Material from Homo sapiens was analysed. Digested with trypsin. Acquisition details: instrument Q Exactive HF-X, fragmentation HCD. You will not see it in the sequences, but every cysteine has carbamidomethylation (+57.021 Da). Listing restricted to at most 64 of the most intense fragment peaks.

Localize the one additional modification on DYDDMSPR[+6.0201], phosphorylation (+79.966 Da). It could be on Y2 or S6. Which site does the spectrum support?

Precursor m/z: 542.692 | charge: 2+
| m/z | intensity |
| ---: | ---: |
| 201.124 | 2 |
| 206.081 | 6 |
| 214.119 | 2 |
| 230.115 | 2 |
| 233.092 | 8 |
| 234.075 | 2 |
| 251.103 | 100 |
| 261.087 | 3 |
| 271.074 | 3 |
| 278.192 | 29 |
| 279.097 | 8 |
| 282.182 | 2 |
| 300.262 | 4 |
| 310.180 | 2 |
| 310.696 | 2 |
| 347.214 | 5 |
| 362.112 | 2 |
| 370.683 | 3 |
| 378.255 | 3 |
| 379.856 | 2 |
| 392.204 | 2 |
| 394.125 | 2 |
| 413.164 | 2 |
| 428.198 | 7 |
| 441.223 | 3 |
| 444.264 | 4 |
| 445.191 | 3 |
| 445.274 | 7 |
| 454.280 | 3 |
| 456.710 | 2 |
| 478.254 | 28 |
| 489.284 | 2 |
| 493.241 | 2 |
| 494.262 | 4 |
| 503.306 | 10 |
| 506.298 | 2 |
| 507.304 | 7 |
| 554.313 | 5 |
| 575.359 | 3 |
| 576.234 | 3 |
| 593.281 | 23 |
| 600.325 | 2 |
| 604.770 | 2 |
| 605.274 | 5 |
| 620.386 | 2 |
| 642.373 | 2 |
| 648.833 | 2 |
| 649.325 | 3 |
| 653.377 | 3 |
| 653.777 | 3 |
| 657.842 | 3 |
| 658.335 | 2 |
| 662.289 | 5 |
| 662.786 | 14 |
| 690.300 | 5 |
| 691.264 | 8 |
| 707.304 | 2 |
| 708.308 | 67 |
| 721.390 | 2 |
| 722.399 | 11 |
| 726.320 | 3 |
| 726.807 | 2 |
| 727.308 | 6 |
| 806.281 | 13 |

It is S6, and not Y2, that fits b2 at 279.097, y5 at 691.264 and y6 at 806.281. The peptide is DYDDMS[+79.9663]PR[+6.0201]; the site is S6.

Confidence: 99%
Peak identities: [(251.103, "a2"), (261.087, "b2-18"), (278.192, "y2"), (279.097, "b2"), (347.214, "y3-98"), (394.125, "b3"), (445.191, "y3"), (478.254, "y4-98"), (576.234, "y4"), (593.281, "y5-98"), (691.264, "y5"), (708.308, "y6-98"), (806.281, "y6")]